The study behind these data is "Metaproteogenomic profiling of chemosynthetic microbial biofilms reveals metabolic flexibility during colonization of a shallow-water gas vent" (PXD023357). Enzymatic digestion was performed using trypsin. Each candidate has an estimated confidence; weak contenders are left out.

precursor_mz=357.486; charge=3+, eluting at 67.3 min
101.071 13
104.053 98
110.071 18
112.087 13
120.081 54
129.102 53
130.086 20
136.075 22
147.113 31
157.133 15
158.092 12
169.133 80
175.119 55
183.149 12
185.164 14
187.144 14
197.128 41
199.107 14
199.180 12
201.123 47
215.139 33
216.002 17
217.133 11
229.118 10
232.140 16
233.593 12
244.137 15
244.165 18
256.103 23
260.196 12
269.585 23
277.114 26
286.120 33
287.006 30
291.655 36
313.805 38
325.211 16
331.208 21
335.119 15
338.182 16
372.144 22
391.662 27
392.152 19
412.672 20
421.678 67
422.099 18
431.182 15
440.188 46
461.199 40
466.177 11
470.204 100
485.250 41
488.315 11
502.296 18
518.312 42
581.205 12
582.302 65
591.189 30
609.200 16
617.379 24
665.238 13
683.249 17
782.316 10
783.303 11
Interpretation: MPVGDAMVGR plus a calcium ion in place of two protons (+37.947 Da), site not determined, probability 90%
Annotation: imm. M = 104.05; imm. R-NH3 = 112.09; y1-NH3 = 158.09; y1 = 175.12; y2 = 232.14; y9^3+ = 313.81; y3 = 331.21; y6-NH3^2+ = 335.12; y7^2+ = 372.14; y8-H2O^2+ = 412.67; y8^2+ = 421.68; y9-H2O^2+ = 461.20; y9^2+ = 470.20; a6 = 581.21; b6-H2O = 591.19; b6 = 609.20